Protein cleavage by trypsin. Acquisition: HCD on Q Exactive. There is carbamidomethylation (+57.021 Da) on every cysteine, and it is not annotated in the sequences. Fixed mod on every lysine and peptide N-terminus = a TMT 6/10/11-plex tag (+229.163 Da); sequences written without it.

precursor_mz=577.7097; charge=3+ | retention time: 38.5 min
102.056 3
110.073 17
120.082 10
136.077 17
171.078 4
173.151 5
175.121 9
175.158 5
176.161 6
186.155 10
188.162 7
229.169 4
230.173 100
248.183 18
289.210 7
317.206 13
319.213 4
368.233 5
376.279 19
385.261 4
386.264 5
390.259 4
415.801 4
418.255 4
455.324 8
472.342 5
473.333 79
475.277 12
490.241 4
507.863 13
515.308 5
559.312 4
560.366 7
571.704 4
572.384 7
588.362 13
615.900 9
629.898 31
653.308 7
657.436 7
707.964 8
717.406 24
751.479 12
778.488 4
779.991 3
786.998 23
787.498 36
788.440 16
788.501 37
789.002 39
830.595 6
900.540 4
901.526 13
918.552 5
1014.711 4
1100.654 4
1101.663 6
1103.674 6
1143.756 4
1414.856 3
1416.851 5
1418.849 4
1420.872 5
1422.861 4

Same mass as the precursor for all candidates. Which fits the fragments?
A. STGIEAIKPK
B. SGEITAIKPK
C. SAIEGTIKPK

Candidate A. Matched ions (b and y): 19 for A, 13 for B and 11 for C.

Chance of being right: 99%
Identified fragments: 230.17 is whole tag; 473.33 is y2; 629.90 is b8++; 717.41 is b5; 376.28 is y1; 788.44 is b6; 901.53 is b7; 588.36 is b4; 317.21 is b1; 507.86 is y5++; 475.28 is b3; 707.96 is y9++; 455.32 is y2-H2O; 572.38 is y6++; 289.21 is a1; 560.37 is a4; 657.44 is y8++; 830.60 is y3; 472.34 is y4++; 415.80 is y3++; 1143.76 is y6; 390.26 is a2; 418.26 is b2; 1014.71 is y5; 571.70 is prec-H2O+++; 102.06 is Imm-E